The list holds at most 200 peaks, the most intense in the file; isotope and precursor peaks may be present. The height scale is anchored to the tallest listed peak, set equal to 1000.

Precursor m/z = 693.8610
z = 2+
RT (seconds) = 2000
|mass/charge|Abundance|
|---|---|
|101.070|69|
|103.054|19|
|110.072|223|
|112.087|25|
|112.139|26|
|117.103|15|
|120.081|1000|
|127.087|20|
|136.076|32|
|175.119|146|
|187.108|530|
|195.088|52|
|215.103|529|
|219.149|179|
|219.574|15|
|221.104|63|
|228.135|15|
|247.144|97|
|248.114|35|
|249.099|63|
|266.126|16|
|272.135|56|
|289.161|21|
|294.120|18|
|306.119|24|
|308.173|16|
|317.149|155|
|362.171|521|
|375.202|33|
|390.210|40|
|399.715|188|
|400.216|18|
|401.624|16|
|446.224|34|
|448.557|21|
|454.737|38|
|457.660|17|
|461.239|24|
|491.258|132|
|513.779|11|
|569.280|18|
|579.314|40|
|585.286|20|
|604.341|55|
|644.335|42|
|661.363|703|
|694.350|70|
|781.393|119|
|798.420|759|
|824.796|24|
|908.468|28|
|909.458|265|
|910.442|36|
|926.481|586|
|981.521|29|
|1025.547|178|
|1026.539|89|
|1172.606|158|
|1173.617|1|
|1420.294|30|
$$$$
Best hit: DVFVQHGLTTNR
Certainty: 99%
PTMs: none
Chemical formula: C60H95N19O19
Precursor mass error: +1.6 ppm
Bonds covered: 10 of 11
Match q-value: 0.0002
Source protein: Serine/threonine protein kinase (HMPREF9195_01334, A0AA87NMB4)
Residues: 204-215
What each peak is: immonium Q = 101.070, immonium H = 110.072, immonium R-NH3 = 112.087, immonium F = 120.081, y1 = 175.119, a2 = 187.108, internal-HG = 195.088, b2 = 215.103, internal-VF-CO = 219.149, internal-VQ = 228.135, internal-VF = 247.144, internal-QH = 266.126, y2-NH3 = 272.135, y2 = 289.161, internal-HGL = 308.173, b3 = 362.171, internal-FVQ = 375.202, y3 = 390.210, y7²⁺ = 399.715, y7²⁺ iso1 = 400.216, y8-H2O²⁺ = 454.737, b4 = 461.239, y4 = 491.258, y5 = 604.341, y6-NH3 = 644.335, y6 = 661.363, y7-NH3 = 781.393, y7 = 798.420, y8-H2O = 908.468, y8-NH3 = 909.458, y8 = 926.481, y9 = 1025.547, y10 = 1172.606, y10 iso1 = 1173.617

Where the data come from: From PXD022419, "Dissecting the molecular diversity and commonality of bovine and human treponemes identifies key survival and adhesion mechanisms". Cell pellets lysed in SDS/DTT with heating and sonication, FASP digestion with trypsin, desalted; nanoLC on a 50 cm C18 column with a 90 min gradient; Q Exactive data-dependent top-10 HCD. Conditions of this sample: organism: Treponema pedis; material: cell pellet. Proteins were digested with trypsin. Analysis was carried out on Q Exactive.